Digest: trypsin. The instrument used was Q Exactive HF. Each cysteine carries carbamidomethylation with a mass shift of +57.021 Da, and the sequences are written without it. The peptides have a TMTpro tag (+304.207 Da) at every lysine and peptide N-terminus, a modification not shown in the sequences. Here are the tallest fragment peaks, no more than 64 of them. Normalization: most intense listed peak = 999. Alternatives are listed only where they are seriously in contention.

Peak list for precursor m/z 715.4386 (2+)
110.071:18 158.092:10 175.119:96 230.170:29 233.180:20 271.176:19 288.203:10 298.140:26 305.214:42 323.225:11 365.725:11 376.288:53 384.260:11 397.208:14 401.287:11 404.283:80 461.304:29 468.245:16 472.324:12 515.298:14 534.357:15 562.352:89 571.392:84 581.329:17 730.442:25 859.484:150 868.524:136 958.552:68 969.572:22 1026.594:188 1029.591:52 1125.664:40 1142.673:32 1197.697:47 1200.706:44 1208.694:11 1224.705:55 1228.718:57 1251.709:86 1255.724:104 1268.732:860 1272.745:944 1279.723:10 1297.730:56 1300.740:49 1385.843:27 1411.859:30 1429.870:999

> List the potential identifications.
#1 VGTPAEVALIR [0.99]

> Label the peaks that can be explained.
y1 175.119
y2 288.203
y3 401.287
y4 472.324
y5 571.392
y8 868.524
y9 969.572
y10 1026.594
b1 404.283
b2 461.304
b3 562.352
b5 730.442
b6 859.484
b7 958.552
b8 1029.591
b9 1142.673
y1-NH3 158.092
y2-NH3 271.176
y3-NH3 384.260
a1 376.288
a3 534.357
parent 1429.870
internal PAE 298.140
internal PAEV 397.208
internal PAEVA 468.245
internal PAEVAL 581.329
tag ion 305.214

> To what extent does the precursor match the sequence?
m/z calculated: 715.4385. Resulting error: +0.1 ppm.

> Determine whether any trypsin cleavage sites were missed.
Zero missed sites.

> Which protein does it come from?
Mitochondrial 2-oxoglutarate/malate carrier protein (Slc25a11, A6HG73), residues 136 to 146.